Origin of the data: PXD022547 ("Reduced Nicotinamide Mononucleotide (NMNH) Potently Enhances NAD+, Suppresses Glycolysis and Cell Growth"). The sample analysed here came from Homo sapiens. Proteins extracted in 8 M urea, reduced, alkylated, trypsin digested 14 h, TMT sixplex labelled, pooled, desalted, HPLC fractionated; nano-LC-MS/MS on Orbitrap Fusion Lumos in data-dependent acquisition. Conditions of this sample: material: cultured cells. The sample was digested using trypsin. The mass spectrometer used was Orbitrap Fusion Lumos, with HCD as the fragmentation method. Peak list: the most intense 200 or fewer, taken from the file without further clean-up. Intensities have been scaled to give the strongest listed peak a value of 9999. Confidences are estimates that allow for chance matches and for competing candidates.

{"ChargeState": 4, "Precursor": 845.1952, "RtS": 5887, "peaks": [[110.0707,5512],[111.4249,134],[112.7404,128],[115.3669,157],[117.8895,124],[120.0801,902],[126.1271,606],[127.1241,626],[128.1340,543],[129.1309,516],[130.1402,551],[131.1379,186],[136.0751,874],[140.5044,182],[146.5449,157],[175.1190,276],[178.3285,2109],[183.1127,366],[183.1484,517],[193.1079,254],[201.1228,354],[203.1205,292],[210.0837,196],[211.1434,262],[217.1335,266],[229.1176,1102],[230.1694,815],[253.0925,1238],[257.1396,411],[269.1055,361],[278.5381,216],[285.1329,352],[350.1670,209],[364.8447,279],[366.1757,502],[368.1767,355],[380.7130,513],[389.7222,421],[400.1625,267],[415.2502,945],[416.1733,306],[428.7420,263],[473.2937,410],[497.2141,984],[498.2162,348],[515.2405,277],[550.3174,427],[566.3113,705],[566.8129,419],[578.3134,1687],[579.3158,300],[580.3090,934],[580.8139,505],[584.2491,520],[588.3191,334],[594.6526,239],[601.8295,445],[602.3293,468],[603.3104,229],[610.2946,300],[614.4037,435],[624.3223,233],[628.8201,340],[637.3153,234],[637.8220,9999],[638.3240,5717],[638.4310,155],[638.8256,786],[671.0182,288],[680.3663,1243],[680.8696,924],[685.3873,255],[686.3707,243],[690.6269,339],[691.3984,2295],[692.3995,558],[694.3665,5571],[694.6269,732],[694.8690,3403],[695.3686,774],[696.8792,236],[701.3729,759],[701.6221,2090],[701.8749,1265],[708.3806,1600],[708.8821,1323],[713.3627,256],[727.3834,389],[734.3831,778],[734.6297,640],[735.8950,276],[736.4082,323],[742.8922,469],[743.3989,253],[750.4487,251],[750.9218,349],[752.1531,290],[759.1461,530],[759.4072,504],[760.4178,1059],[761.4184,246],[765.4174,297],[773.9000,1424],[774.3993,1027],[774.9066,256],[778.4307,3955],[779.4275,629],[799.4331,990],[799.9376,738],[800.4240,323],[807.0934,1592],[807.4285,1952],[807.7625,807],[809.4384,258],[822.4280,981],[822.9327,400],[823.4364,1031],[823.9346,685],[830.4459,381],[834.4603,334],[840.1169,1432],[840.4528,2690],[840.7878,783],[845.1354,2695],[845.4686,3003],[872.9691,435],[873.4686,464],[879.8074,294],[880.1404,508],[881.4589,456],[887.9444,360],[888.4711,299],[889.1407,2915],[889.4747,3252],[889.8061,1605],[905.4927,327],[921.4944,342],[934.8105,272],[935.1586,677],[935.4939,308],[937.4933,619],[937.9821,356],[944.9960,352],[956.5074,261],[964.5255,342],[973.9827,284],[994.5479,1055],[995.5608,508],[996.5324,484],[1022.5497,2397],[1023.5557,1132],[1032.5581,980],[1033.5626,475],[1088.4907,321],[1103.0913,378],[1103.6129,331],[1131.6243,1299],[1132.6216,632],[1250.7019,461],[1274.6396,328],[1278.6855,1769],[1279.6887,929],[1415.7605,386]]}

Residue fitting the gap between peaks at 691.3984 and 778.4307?
The observed gap, 87.0323, agrees with the residue mass of serine (S), 87.0320.

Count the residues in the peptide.
25 residues.

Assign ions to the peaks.
110.0707 -> Imm-H; 120.0801 -> Imm-F; 126.1271 -> tag reporter; 127.1241 -> tag reporter; 128.1340 -> tag reporter; 129.1309 -> tag reporter; 130.1402 -> tag reporter; 131.1379 -> tag reporter; 136.0751 -> Imm-Y; 183.1127 -> IS-18 internal; 183.1484 -> IP-28 internal; 201.1228 -> IS internal; 211.1434 -> IP internal; 229.1176 -> y2-18; 230.1694 -> tag ion; 253.0925 -> HD internal; 257.1396 -> FH-28 internal; 269.1055 -> HM internal; 285.1329 -> FH internal; 366.1757 -> HDI internal; 368.1767 -> HMV internal; 400.1625 -> FHD internal; 415.2502 -> b2; 416.1733 -> FHM internal; 473.2937 -> DK[TMT6plex] internal; 497.2141 -> PFHD internal; 498.2162 -> PFHD internal isotope; 515.2405 -> VFHM internal; 550.3174 -> a3; 578.3134 -> b3; 579.3158 -> b3 isotope; 580.3090 -> b8^2+; 580.8139 -> b8^2+ isotope; 588.3191 -> DK[TMT6plex]D internal; 610.2946 -> PFHDI internal; 628.8201 -> b9-18^2+; 637.8220 -> b9^2+; 638.3240 -> b9^2+ isotope; 638.8256 -> b9^2+ 2nd isotope; 691.3984 -> b4; 692.3995 -> b4 isotope; 694.3665 -> b10^2+; 694.8690 -> b10^2+ isotope; 695.3686 -> b10^2+ 2nd isotope; 713.3627 -> y6; 734.3831 -> b11-17^2+; 742.8922 -> b11^2+; 743.3989 -> b11^2+ isotope; 760.4178 -> b5-18; 761.4184 -> b5-18 isotope; 778.4307 -> b5; 779.4275 -> b5 isotope; 799.4331 -> b12^2+; 799.9376 -> b12^2+ isotope; 800.4240 -> y12-18^2+; 807.0934 -> b17^3+; 807.4285 -> b17^3+ isotope; 807.7625 -> b17^3+ 2nd isotope; 840.1169 -> b18^3+; 840.4528 -> b18^3+ isotope; 840.7878 -> b18^3+ 2nd isotope; 889.1407 -> b19^3+; 889.4747 -> b19^3+ isotope; 889.8061 -> b19^3+ 2nd isotope; 1022.5497 -> b7; 1023.5557 -> b7 isotope; 1274.6396 -> b9

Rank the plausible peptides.
[TMT6plex]-GQYISPFHDIPIYADK[TMT6plex]DVFHMVVEV
Conf.: 99%
Alternatives: none in contention

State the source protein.
Inorganic pyrophosphatase (PPA1, Q15181), residues 26 to 50.

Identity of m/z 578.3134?
For m/z 578.3134, the assignment is b3: the first 3 residues (GQY), charge 1+.

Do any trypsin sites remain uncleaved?
No cut occurred after K16, so the count is 1.

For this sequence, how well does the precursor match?
Calculation gives m/z 845.1966, hence an error of -1.6 ppm.